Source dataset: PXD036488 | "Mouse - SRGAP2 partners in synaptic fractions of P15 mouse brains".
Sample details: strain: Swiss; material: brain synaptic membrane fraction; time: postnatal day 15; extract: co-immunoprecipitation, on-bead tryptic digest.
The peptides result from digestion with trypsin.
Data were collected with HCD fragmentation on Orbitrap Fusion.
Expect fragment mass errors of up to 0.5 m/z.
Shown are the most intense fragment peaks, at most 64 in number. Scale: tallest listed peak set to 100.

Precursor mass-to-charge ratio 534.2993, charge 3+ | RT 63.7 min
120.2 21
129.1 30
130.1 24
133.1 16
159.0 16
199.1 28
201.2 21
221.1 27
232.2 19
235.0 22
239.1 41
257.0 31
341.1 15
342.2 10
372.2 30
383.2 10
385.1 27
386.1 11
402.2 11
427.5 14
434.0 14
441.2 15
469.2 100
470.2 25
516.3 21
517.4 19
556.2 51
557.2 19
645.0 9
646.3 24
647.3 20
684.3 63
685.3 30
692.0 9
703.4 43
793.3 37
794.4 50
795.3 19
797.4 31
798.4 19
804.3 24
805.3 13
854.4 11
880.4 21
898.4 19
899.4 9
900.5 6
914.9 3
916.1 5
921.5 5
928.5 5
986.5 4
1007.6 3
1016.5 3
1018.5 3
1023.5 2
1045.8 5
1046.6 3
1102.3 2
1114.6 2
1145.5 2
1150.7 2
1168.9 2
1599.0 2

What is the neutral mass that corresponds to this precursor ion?
Evaluating 3 × (m/z − 1.00728) gives 1599.876 Da.

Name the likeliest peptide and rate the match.
1) LLRWDLTFSPPQK - almost certain

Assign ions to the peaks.
ion	m/z
immonium F	120.2
y1-H2O	129.1
immonium W	159.0
a2	199.1
y4 2+	235.0
y2-H2O	257.0
y3	372.2
b3	383.2
b7-NH3 2+ or b7-H2O 2+	441.2
y4	469.2
y4 iso1	470.2
y5	556.2
y5 iso1	557.2
b5	684.3
b5 iso1	685.3
y6	703.4
b6	797.4
b6 iso1	798.4
y7	804.3
y7 iso1	805.3
b7-H2O	880.4
b7	898.4
b7 iso1	899.4

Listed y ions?
y3, y4, y5, y6 and y7.